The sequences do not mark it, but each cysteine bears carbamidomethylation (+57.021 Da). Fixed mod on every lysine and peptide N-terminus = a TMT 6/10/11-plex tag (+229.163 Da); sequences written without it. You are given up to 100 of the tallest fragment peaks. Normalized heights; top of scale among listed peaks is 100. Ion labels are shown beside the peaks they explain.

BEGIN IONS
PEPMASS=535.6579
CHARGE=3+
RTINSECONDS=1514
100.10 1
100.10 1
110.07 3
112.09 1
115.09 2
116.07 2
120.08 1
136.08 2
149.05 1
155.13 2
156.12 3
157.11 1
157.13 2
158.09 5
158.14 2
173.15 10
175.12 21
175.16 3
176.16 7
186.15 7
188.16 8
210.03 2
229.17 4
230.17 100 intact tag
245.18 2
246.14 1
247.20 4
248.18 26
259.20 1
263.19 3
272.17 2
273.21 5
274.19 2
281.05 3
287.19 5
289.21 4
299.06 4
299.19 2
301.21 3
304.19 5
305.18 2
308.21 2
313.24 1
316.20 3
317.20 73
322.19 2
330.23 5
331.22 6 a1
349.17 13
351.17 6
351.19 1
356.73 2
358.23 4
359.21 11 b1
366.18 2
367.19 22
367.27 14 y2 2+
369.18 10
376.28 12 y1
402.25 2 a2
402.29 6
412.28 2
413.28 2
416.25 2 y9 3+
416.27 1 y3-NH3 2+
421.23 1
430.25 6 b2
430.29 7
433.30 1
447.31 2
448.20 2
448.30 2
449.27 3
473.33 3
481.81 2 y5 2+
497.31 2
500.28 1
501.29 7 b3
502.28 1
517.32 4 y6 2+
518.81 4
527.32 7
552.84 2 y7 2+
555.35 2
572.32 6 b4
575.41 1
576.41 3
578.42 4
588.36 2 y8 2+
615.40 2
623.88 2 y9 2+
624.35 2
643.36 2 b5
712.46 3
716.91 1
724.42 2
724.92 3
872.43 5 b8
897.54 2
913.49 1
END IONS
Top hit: EAAAAGGDKK
Chance of being right: 0.90
Modifications: only the fixed ones; Molecular formula: C61[13C]12H124N15[15N]3O21; Error: +1.0 ppm; Protein match: RRM domain-containing protein (EMIHUDRAFT_419394, R1C7Q5); Taxon: Emiliania huxleyi; Order taken from the database: G6-D8

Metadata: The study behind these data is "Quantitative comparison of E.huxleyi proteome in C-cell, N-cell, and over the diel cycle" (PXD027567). Material from Emiliania huxleyi was analysed. The protease used was trypsin. Spectra were recorded on Q Exactive HF using HCD fragmentation.